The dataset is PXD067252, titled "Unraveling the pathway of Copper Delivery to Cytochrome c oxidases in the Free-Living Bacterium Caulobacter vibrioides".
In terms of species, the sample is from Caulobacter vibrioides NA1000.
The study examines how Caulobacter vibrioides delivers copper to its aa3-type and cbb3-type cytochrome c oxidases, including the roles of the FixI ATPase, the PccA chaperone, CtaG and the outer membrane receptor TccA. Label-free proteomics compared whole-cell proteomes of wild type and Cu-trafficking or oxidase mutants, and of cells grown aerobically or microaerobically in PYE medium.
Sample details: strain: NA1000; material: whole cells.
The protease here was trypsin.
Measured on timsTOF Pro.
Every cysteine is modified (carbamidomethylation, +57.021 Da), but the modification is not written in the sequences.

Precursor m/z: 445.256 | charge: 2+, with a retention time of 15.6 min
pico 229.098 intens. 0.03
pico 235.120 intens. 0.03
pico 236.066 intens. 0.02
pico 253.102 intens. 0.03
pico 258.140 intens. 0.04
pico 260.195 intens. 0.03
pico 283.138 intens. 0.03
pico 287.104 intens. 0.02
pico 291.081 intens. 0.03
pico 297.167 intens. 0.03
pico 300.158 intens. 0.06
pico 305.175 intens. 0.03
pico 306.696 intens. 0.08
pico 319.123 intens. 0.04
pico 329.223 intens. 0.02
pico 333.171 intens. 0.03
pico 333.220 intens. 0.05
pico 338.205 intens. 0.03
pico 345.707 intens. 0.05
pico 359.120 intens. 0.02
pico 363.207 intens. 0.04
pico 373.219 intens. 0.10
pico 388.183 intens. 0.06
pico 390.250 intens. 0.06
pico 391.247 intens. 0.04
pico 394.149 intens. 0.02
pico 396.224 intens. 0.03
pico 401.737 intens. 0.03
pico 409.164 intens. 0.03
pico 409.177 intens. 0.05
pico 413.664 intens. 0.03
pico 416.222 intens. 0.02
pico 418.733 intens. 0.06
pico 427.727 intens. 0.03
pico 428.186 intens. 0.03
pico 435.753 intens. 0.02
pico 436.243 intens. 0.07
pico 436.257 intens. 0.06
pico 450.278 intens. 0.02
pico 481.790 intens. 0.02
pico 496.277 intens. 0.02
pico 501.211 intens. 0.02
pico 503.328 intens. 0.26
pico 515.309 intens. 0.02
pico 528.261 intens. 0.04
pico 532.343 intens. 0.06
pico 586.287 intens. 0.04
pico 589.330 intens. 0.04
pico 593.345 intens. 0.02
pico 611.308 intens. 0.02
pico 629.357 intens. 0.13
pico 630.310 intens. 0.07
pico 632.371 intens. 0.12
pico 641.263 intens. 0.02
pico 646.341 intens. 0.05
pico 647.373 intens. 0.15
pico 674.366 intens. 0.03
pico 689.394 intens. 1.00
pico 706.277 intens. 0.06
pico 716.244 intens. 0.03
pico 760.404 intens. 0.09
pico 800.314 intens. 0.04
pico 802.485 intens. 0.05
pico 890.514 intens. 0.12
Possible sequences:
  SLGEISKR	fairly confident, 95%
Share of listed intensity explained: 43%
Backbone bonds with an ion: 5 of 7
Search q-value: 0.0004
Species: Caulobacter vibrioides
Cleavage: one end was not made by the enzyme
Stretches of unproven order: S6-R8
Peaks accounted for:
390.250: y3
503.328: y4
632.371: y5
689.394: y6
802.485: y7
401.737: y7++
258.140: b3
373.219: y3-NH3
436.257: p-H2O++